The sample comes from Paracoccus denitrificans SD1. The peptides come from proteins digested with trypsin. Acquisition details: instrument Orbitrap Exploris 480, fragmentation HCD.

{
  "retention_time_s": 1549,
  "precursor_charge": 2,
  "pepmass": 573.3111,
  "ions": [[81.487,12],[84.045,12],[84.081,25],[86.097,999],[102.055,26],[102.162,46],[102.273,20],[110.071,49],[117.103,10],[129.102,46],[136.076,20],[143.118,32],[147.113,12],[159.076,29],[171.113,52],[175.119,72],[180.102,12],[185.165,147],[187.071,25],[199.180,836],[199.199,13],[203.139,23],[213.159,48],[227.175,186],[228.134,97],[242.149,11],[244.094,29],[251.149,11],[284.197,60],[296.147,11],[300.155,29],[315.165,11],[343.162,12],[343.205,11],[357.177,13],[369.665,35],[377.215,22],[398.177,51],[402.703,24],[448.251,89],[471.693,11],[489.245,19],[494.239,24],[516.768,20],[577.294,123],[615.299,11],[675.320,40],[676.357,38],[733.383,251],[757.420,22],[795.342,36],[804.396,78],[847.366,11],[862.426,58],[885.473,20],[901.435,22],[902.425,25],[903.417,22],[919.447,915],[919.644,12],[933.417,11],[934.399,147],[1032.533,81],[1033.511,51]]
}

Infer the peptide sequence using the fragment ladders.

The precursor has m/z 573.3111 and charge 2+, which gives a neutral mass of 1144.608 Da.

y series (read from the C-terminus; start 19.018, water plus a proton):
y1 175.119: +156.101 = R
y3 377.215: +202.096 = perhaps A + M, or C + V, or T + T (order unknown)
y4 448.251: +71.036 = A
y5 577.294: +129.043 = E
y6 676.357: +99.063 = V
y7 733.383: +57.026 = G
y8 862.426: +129.043 = E
y9 919.447: +57.021 = G
y10 1032.533: +113.086 = L/I
Subtracting the last y ion from MH+: 113.08 = L/I

From a start of one proton (1.007), the b ions read from the N-terminal end:
b2 227.175: +226.168 = maybe L/I + L/I
b3 284.197: +57.022 = G

From these steps alone: LLGEGVEA(202.096 Da)R. Any L could be I.

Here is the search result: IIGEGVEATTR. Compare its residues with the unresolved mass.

202.096 = TT (calculated 202.095)
Whole peptide: calculated 1144.609 Da, measured 1144.608.

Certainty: 0.99
Ion assignments: 86.097 [immonium L/I] | 919.447 [y9] | 199.180 [a2] | 733.383 [y7] | 227.175 [b2] | 577.294 [y5] | 448.251 [y4] | 1032.533 [y10] | 175.119 [y1] | 284.197 [b3] | 862.426 [y8] | 171.113 [internal-IG] | 676.357 [y6] | 143.118 [internal-IG-CO] | 159.076 [internal-GE-CO] | 300.155 [internal-IGE] | 244.094 [internal-GEG] | 102.055 [immonium E] | 902.425 [y9-NH3] | 187.071 [internal-GE] | 901.435 [y9-H2O] | 377.215 [y3] | 516.768 [y10(2+)] | 357.177 [internal-IGEG] | 343.162 [internal-GEGV] | 84.045 [immonium E-H2O]